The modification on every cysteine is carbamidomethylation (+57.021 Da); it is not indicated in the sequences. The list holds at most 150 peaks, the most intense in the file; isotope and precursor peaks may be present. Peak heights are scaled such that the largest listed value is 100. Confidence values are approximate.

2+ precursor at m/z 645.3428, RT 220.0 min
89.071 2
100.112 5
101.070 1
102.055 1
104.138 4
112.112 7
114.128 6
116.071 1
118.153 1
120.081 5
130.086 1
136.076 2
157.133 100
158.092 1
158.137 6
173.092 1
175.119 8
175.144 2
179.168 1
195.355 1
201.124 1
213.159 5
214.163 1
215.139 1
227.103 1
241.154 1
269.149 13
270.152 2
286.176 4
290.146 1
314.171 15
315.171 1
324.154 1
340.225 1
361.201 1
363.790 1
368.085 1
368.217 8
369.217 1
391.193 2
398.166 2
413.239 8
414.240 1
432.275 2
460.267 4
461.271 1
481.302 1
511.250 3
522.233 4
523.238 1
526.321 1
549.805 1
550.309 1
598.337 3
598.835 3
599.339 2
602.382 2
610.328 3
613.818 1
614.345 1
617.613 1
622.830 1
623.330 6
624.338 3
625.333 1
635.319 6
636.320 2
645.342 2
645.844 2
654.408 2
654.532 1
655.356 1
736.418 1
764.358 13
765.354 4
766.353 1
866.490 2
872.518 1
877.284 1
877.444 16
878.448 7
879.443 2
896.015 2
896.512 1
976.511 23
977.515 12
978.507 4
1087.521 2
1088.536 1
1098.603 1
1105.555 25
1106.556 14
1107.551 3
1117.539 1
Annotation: 157.133 a2, 1105.555 y9, 976.511 y8, 877.444 y7, 314.171 b3, 1106.556 y9 isotope, 764.358 y6, 977.515 y8 isotope, 175.119 y1, 413.239 b4, 878.448 y7 isotope, 158.137 a2 isotope, 635.319 y5, 213.159 internal-VI, 286.176 a3, 522.233 y4, 1107.551 y9 2nd isotope, 645.342 precursor^2+, 391.193 y3, 636.320 y5 isotope, 645.844 precursor^2+ isotope, 879.443 y7 2nd isotope, 315.171 b3 isotope, 102.055 imm(E), 526.321 b5, 158.092 y1-17, 414.240 b4 isotope, 523.238 y4 isotope, 214.163 internal-VI isotope
Putative IDs:
#1 IAQ(+0.98)VIELMESR (confidence 0.99)
Modifications: deamidation on Q3
Formula: C55H96N14O19S
Precursor mass error: +1.1 ppm
Explained intensity: 68%
Bond coverage: 8 of 10
Precursor neutral mass: 1288.671 Da

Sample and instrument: Biological source: Homo sapiens. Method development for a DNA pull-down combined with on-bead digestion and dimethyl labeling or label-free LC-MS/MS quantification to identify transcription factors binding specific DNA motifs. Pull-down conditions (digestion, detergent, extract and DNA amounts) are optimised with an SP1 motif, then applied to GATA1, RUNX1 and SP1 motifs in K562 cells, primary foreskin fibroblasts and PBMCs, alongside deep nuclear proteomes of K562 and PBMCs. Sample details: method: dimethyl labeling, forward. MS/MS fragmentation: HCD.